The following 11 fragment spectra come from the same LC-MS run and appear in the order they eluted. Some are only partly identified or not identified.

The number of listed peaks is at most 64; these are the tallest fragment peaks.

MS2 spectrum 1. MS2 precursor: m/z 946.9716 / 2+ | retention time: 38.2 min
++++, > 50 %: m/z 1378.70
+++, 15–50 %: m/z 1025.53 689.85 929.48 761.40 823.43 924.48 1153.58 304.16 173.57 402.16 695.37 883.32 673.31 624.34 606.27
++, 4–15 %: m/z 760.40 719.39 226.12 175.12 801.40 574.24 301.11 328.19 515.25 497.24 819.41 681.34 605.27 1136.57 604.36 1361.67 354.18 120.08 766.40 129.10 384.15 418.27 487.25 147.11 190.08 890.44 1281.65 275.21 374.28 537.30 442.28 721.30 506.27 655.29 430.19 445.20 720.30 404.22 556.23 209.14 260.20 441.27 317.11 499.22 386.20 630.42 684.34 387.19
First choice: ITN(deam)GQPQQTTGAASGGYIK
Chance of being right: 98%
Explained intensity: 51%; Cleavages seen: 13 of 18; Protein's organism: Mus musculus; Precursor neutral mass: 1891.929 Da
Peaks accounted for:
- 129.10: y1-H2O
- 147.11: y1
- 226.12: int QP
- 260.20: y2
- 301.11: int N(deam)GQ
- 354.18: int QPQ
- 387.19: b4
- 402.16: int TN(deam)GQ
- 487.25: a5
- 497.24: b5-H2O
- 515.25: b5
- 537.30: y5
- 624.34: y6
- 681.34: y14-NH3²⁺
- 689.85: y14²⁺
- 695.37: y7
- 823.43: y9
- 890.44: y18²⁺
- 924.48: y10
- 1025.53: y11
- 1136.57: y12-NH3
- 1153.58: y12
- 1281.65: y13
- 1361.67: y14-NH3
- 1378.70: y14

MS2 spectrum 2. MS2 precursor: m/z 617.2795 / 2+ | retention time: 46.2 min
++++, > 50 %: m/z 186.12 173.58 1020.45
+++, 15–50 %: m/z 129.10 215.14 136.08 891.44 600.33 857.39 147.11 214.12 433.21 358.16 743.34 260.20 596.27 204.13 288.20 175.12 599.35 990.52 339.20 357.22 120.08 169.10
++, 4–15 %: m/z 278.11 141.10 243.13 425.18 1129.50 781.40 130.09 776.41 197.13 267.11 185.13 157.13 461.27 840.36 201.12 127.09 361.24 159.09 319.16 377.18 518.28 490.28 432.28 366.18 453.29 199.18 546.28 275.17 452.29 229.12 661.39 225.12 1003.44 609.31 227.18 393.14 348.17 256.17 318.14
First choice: NVYNFYNN(deam)GK
Chance of being right: 99%
Explained intensity: 45%; Cleavages seen: 8 of 9; Protein's organism: Mus musculus; Precursor neutral mass: 1232.544 Da
Peaks accounted for:
- 120.08: imm. F
- 129.10: y1-H2O
- 130.09: y1-NH3
- 136.08: imm. Y
- 147.11: y1
- 186.12: a2
- 204.13: y2
- 214.12: b2
- 319.16: y3
- 377.18: b3
- 393.14: int YNN(deam)
- 425.18: int YNF
- 433.21: y4
- 596.27: y5
- 743.34: y6
- 840.36: y7-NH3
- 857.39: y7
- 1020.45: y8

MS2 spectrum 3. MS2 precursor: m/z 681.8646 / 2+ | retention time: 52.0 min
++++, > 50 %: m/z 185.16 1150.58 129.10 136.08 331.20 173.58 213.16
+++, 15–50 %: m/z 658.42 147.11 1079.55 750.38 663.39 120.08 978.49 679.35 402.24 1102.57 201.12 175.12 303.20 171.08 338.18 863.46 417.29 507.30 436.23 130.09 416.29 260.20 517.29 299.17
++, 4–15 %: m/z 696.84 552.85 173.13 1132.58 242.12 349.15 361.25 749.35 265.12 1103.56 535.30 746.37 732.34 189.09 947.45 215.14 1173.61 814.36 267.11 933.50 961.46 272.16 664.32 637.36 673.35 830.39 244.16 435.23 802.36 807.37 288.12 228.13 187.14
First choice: VIATDLANYAP(ox)AK
Chance of being right: 75%
Precursor neutral mass: 1361.715 Da
Peaks accounted for:
- 129.10: y1-H2O
- 130.09: y1-NH3
- 136.08: imm. Y
- 147.11: y1
- 185.16: a2
- 201.12: y2-NH3
- 213.16: b2
- 288.12: int ATD
- 299.17: int LAN
- 331.20: y3
- 349.15: int ANY
- 402.24: y4
- 673.35: parent-NH3²⁺
- 679.35: y6
- 750.38: y7
- 863.46: y8
- 961.46: y9-NH3
- 978.49: y9
- 1079.55: y10
- 1132.58: y11-H2O
- 1150.58: y11

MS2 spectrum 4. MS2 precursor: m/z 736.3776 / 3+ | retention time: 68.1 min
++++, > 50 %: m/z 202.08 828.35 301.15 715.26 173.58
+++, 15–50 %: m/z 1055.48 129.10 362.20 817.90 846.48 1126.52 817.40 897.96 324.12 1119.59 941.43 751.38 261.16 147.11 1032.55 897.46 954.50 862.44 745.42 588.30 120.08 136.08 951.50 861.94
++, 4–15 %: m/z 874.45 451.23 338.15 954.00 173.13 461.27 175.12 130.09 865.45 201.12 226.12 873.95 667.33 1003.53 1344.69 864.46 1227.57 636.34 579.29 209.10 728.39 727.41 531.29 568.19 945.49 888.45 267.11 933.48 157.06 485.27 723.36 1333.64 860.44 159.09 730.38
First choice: SNVIAHEISHSWTGNLVTNK
Chance of being right: 99%
Explained intensity: 66%; Cleavages seen: 16 of 19; Protein's organism: Mus musculus; Precursor neutral mass: 2206.111 Da
Peaks accounted for:
- 129.10: y1-H2O
- 130.09: y1-NH3
- 147.11: y1
- 159.09: imm. W
- 173.13: int IS-CO
- 201.12: int IS
- 202.08: b2
- 209.10: int AH
- 261.16: y2
- 267.11: int HE
- 301.15: b3
- 338.15: int AHE
- 362.20: y3
- 451.23: int IAHE
- 461.27: y4
- 485.27: b5
- 579.29: b11-H2O²⁺
- 588.30: b11²⁺
- 636.34: y17³⁺
- 723.36: b13-NH3²⁺
- 727.41: y7-H2O
- 728.39: y7-NH3
- 730.38: parent-H2O³⁺
- 745.42: y7
- 751.38: b7
- 817.40: b15²⁺
- 817.90: b15²⁺+i
- 846.48: y8
- 861.94: y15²⁺
- 862.44: y15²⁺+i
- 864.46: b8
- 873.95: b16²⁺
- 874.45: b16²⁺+i
- 888.45: y16-H2O²⁺
- 897.46: y16²⁺
- 897.96: y16²⁺+i
- 933.48: b9-H2O
- 945.49: y17-NH3²⁺
- 951.50: b9
- 954.00: y17²⁺
- 954.50: y17²⁺+i
- 1003.53: y18²⁺
- 1032.55: y9
- 1119.59: y10

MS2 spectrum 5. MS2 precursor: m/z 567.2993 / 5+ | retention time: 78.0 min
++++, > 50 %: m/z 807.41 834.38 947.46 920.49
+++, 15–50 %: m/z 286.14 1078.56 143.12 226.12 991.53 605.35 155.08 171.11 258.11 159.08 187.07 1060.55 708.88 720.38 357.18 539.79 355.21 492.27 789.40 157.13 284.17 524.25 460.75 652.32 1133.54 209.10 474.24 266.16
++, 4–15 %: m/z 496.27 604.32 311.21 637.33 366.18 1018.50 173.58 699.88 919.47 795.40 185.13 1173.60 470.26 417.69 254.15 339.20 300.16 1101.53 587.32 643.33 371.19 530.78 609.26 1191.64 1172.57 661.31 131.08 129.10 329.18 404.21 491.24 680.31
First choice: IADALASAAGHLDD(-h2o)LPGALSALSDLHAHK
Chance of being right: 40%
Runners-up: IADALASAAGHLD(-h2o)DLPGALSALSDLHAHK - 35%; IADALAS(-h2o)AAGHLDDLPGALSALSDLHAHK - 5%
Precursor neutral mass: 2831.460 Da
Peaks accounted for, assuming the first:
- 129.10: y1-H2O
- 131.08: int AS-CO
- 155.08: int PG
- 157.13: a2
- 159.08: int AS
- 185.13: b2
- 187.07: int AD
- 209.10: int HA
- 226.12: int PGA
- 258.11: int ADA
- 266.16: y2-H2O
- 284.17: y2
- 300.16: b3
- 329.18: int GALS
- 339.20: int LPGA
- 355.21: y3
- 366.18: int HLD
- 371.19: b4
- 404.21: y7²⁺
- 460.75: y8²⁺
- 492.27: y4
- 496.27: y9²⁺
- 530.78: y10-H2O²⁺
- 539.79: y10²⁺
- 587.32: y11-H2O²⁺
- 605.35: y5
- 652.32: b14²⁺
- 699.88: y14-H2O²⁺
- 708.88: y14²⁺
- 720.38: y6
- 789.40: y7-H2O
- 807.41: y7
- 919.47: y18-NH3²⁺
- 920.49: y8
- 991.53: y9
- 1060.55: y21²⁺
- 1078.56: y10
- 1191.64: y11

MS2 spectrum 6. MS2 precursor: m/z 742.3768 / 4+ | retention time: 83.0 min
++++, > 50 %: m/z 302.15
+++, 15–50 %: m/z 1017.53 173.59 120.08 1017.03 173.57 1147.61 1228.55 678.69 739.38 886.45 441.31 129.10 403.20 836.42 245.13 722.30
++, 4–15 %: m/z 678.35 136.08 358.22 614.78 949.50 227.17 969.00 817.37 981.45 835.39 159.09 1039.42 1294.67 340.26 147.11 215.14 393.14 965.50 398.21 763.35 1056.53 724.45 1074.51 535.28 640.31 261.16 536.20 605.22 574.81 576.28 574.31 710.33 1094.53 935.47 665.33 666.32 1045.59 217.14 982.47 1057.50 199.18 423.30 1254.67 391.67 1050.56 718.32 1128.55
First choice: VSFADSDIVPPASTWVFPTLGIMHHNK
Chance of being right: 99%
Explained intensity: 39%; Cleavages seen: 14 of 26; Protein's organism: Mus musculus; Precursor neutral mass: 2965.478 Da
Peaks accounted for:
- 120.08: imm. F
- 129.10: y1-H2O
- 147.11: y1
- 159.09: imm. W
- 261.16: y2
- 398.21: y3
- 535.28: y4
- 574.31: y10²⁺
- 574.81: y10²⁺+i
- 640.31: int PPASTW
- 666.32: y5
- 678.35: y18³⁺
- 678.69: y18³⁺+i
- 722.30: b7
- 817.37: b8-H2O
- 835.39: b8
- 836.42: y7
- 949.50: y8
- 1017.03: y18²⁺
- 1017.53: y18²⁺+i
- 1050.56: y9
- 1128.55: b11
- 1147.61: y10
- 1294.67: y11

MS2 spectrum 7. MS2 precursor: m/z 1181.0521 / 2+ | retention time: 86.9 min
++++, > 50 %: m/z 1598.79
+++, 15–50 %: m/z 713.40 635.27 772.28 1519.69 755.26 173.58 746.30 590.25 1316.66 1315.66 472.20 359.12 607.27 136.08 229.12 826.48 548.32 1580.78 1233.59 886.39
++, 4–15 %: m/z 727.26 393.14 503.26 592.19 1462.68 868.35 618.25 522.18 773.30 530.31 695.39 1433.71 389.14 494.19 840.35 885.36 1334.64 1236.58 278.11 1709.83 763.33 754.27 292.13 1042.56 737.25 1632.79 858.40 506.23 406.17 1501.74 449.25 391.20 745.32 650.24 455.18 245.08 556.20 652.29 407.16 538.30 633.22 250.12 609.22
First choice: LDENYQPWGSESELPLHTVF
Chance of being right: 99%
Explained intensity: 55%; Cleavages seen: 10 of 19; Protein's organism: Mus musculus; Precursor neutral mass: 2360.090 Da
Peaks accounted for:
- 136.08: imm. Y
- 229.12: b2
- 245.08: int DE
- 250.12: int NY-CO
- 278.11: int NY
- 292.13: int YQ
- 359.12: int DEN
- 406.17: int NYQ
- 449.25: int PLHT
- 455.18: b4-NH3
- 472.20: b4
- 503.26: y4
- 522.18: int DENY
- 548.32: int PLHTV
- 607.27: a5
- 618.25: b5-NH3
- 635.27: b5
- 695.39: y6-H2O
- 713.40: y6
- 745.32: b6-H2O
- 746.30: b6-NH3
- 763.33: b6
- 826.48: y7
- 1042.56: y9
- 1315.66: y12
- 1316.66: y12+i
- 1501.74: y13
- 1580.78: y14-H2O
- 1598.79: y14
- 1709.83: y15-NH3

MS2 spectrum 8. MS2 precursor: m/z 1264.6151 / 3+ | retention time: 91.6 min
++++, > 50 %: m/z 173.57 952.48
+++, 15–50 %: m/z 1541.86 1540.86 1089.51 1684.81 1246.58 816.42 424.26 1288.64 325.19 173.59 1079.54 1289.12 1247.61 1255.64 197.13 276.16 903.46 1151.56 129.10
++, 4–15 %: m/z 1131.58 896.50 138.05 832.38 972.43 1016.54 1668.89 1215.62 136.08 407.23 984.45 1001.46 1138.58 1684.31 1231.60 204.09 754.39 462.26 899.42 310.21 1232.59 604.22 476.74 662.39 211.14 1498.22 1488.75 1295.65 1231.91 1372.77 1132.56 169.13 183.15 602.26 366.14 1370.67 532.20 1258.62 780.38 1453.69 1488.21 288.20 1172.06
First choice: VPLNPFQANAYPHGFVDC(mmts)SSIDKLDLSPWASVKE with an M+1 precursor
Chance of being right: 90%
Explained intensity: 33%; Cleavages seen: 12 of 33; Protein's organism: Mus musculus; Precursor neutral mass: 3790.823 Da (M+1 peak)
Peaks accounted for:
- 136.08: imm. Y
- 169.13: a2
- 197.13: b2
- 276.16: y2
- 310.21: b3
- 325.19: int PLN
- 407.23: b4-NH3
- 424.26: b4
- 462.26: y4
- 816.42: y7
- 903.46: y8
- 1016.54: y9
- 1131.58: y10
- 1215.62: b11
- 1258.62: parent-NH3³⁺
- 1288.64: y23²⁺
- 1295.65: b12-NH3
- 1372.77: y12
- 1453.69: y26-H2O²⁺
- 1488.21: b27²⁺
- 1488.75: b14-H2O
- 1498.22: y27²⁺
- 1684.31: y30²⁺
- 1684.81: y30²⁺+i

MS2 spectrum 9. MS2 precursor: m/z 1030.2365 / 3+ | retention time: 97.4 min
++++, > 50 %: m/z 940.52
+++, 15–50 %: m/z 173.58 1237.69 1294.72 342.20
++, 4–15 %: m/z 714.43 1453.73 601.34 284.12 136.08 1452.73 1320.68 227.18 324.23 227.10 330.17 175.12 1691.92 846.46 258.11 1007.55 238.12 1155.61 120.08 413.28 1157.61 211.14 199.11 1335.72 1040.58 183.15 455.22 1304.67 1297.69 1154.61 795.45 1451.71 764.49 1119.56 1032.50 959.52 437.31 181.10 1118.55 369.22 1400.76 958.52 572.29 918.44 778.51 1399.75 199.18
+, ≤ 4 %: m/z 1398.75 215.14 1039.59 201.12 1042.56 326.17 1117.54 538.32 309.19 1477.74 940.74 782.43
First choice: LLDVPILLTEQYPEGLGPTVPELGAQGIR
Chance of being right: 90%
Explained intensity: 56%; Cleavages seen: 11 of 28; Protein's organism: Mus musculus; Precursor neutral mass: 3087.688 Da
Peaks accounted for:
- 136.08: imm. Y
- 175.12: y1
- 181.10: int PT-H2O
- 183.15: int PI-CO
- 199.11: int PT
- 199.18: a2
- 201.12: int TV
- 211.14: int PI
- 215.14: int LT
- 227.10: int PE
- 227.18: b2
- 258.11: int EQ
- 284.12: int PEG
- 324.23: int PIL
- 326.17: int VPE
- 342.20: b3
- 437.31: int PILL
- 538.32: b5
- 601.34: y6
- 714.43: y7
- 764.49: b7
- 940.52: y9
- 1039.59: y10
- 1237.69: y12
- 1294.72: y13

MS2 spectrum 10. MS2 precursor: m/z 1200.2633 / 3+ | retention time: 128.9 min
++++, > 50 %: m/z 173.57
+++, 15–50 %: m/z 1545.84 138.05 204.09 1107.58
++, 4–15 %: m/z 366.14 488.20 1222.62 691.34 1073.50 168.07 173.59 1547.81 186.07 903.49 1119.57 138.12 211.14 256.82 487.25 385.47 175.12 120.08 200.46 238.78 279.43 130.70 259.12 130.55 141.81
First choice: SSLAQPQMMVVSDVADM(ox)FVPLLDGFLVNVSESR with an M+1 precursor
Chance of being right: 55%
Runners-up: SSLAQPQMM(ox)VVSDVADMFVPLLDGFLVNVSESR with an M+1 precursor - 15%; SSLAQPQM(ox)MVVSDVADMFVPLLDGFLVNVSESR with an M+1 precursor - 15%; SSLAQP(ox)QMMVVSDVADMFVPLLDGFLVNVSESR with an M+1 precursor - 5%
Protein's organism: Mus musculus; Precursor neutral mass: 3597.768 Da (M+1 peak)
Peaks accounted for, assuming the first:
- 120.08: imm. F
- 175.12: y1
- 487.25: b5
- 488.20: int PQMM
- 691.34: y6
- 903.49: y8
- 1073.50: b10
- 1107.58: y10
- 1222.62: y11
- 1545.84: y14

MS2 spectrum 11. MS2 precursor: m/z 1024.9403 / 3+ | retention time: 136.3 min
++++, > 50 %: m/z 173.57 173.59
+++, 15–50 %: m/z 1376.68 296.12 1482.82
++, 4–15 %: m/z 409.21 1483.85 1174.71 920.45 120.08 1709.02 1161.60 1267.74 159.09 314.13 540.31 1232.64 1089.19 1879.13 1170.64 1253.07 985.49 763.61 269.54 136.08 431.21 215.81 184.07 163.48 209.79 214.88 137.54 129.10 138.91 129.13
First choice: DPTLLSVAVALLAVLLTLVFWKFIWSR with an M+1 precursor
Chance of being right: 60%
Precursor neutral mass: 3071.799 Da (M+1 peak)
Peaks accounted for:
- 120.08: imm. F
- 159.09: imm. W
- 296.12: b3-H2O
- 314.13: b3
- 409.21: b4-H2O
- 431.21: y3-NH3
- 540.31: b5
- 1482.82: y11
- 1709.02: y13
- 1879.13: y15

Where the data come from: The sample comes from Mus musculus. The study compares the lacrimal gland proteome of a mouse model of Sjögren's disease and aqueous-deficient dry eye with wild-type control mice. Lacrimal glands from 38-week-old male NOD-derived NOR/LtJ mice and age- and sex-matched BALB/c controls were analysed by label-free quantitative proteomics. Lacrimal glands lysed in 8 M urea buffer, sonicated; 200 µg protein digested with trypsin/Lys-C on S-Trap; nanoLC (C18, 120 min gradient) on Orbitrap Fusion, DDA top-20 HCD, label-free quantitation. Experimental condition: material: lacrimal gland; strain: BALB/c; health: healthy control; time: 38 weeks of age; extract: urea lysate, S-Trap tryptic digest. Proteolysis was carried out with trypsin. Fragment spectra were generated by HCD and measured on Orbitrap Fusion ETD.